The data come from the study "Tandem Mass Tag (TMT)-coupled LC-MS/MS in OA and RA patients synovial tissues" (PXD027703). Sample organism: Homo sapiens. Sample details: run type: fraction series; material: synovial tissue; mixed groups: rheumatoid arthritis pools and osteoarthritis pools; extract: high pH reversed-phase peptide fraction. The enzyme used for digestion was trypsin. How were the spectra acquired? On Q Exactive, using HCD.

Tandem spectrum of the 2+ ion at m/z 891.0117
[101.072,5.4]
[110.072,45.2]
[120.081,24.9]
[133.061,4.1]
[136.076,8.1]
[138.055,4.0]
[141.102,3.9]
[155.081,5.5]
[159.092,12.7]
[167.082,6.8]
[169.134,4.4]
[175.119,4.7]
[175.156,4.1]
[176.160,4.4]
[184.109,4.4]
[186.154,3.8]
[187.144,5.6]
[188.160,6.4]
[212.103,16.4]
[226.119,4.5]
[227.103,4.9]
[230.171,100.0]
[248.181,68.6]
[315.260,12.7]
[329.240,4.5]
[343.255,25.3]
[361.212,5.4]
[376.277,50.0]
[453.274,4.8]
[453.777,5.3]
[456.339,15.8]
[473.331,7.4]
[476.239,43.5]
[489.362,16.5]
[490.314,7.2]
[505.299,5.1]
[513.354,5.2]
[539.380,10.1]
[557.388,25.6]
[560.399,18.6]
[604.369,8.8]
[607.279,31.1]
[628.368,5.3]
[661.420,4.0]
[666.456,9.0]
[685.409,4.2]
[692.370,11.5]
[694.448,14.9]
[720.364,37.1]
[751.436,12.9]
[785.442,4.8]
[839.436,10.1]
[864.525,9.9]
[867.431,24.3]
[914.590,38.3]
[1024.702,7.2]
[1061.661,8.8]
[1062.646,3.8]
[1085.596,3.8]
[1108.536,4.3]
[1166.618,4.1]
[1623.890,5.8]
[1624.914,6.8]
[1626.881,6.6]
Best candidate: [TMT6plex]-MDMLFPGSIALK[TMT6plex] - 99%
Calculated mass: 1780.0033 Da | Precursor mass error: +3.1 ppm | Intensity explained: 48% | Cleavages seen: 9 of 11 | Source protein: Microtubule-associated protein RP/EB family member 1 (MAPRE1, Q15691) | Position in protein: 48-59 | Protein's organism: Homo sapiens | Cleavage: one end was not made by the enzyme
Annotated peaks: {"y1 +K[TMT6plex]": 376.277, "y2 +L": 489.362, "y3 +A": 560.399, "y7": 914.590, "y8 +F": 1061.661, "b1 +[TMT6plex]-M": 361.212, "b2 +D": 476.239, "b3 +M": 607.279, "b4 +L": 720.364, "b5 +F": 867.431, "b8 +PGS": 1108.536, "a4": 692.370, "a5": 839.436, "imm F": 120.081, "tag ion": 230.171}